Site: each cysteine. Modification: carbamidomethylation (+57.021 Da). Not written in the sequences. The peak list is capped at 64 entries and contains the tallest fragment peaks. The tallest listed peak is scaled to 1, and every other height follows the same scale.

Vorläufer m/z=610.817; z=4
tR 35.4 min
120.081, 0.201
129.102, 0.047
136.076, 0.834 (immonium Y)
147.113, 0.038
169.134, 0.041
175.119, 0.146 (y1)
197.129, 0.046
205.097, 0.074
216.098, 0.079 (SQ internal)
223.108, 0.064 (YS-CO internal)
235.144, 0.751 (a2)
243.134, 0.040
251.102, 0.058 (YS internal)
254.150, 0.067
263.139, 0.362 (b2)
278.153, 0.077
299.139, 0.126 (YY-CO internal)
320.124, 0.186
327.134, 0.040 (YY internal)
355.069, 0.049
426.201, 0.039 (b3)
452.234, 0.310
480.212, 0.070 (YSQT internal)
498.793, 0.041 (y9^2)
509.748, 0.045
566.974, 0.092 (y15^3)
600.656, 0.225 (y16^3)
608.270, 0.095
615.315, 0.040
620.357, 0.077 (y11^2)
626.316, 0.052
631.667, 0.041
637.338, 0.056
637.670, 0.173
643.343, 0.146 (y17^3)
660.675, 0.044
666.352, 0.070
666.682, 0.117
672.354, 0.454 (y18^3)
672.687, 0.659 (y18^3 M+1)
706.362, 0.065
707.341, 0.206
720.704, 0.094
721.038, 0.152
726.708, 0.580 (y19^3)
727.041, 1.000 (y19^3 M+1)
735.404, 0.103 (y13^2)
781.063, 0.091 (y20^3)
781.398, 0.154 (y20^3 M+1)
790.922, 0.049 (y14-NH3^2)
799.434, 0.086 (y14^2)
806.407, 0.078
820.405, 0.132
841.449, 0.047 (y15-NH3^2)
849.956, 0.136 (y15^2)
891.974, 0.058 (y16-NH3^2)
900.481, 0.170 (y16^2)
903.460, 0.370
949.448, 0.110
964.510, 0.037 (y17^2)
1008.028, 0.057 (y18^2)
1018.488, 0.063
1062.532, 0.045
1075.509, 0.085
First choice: VYYSQTTQTESRPLMGPGIRR (confidence 0.99)
Mods: none
Theoretical neutral mass: 2439.2329 Da
Bonds covered: 11 of 20

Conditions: The sample was obtained from Homo sapiens. Proteolytic enzyme: trypsin. Fragmentation technique: HCD.